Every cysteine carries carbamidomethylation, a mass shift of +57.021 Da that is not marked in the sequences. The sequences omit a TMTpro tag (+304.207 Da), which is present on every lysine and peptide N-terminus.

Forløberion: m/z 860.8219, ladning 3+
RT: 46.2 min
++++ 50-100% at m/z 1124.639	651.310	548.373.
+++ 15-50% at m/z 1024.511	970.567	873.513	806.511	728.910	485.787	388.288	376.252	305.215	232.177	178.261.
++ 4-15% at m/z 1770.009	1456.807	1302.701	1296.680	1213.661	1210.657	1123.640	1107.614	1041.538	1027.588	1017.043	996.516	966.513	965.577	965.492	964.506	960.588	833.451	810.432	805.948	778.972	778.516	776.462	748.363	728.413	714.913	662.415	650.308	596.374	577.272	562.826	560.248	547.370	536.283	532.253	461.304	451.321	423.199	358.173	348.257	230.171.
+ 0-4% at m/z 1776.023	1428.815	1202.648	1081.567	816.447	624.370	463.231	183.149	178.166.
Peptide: ACDPIYKPGPPNNPK, 99%
Modifications: only the fixed ones
Formula: C98[13C]21H189N23[15N]6O31S
Cleavages seen: 13 of 14
Measured neutral mass: 2579.444 Da
Order taken from the database: I5-Y6
What each peak is: tag ion at 305.22, a1+ at 348.26, b1+ at 376.25, internal PPNN at 423.20, y1+ at 451.32, internal PGPPN at 463.23, y6++ at 485.79, b2+ at 536.28, y2+ at 548.37, y8++ at 562.83, internal PGPPNN at 577.27, internal YK at 596.37, b3+ at 651.31, y3+ at 662.42, b7++ at 728.91, b4+ at 748.36, y4+ at 776.46, y9++ at 778.97, b9++ at 805.95, internal PIYK at 806.51, y5+ at 873.51, internal PIYKPG at 960.59, y12++ at 965.58, y6+ at 970.57, a6+ at 996.52, b13++ at 1017.04, b6+ at 1024.51, y7+ at 1027.59, y8-NH3+ at 1107.61, y8+ at 1124.64, a7+ at 1428.82, b7+ at 1456.81

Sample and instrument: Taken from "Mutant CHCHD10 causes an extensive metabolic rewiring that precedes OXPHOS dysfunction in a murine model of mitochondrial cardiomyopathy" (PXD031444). Species: Mus musculus. For digestion, trypsin was used. Precursors were fragmented using HCD; instrument: Orbitrap Fusion Lumos.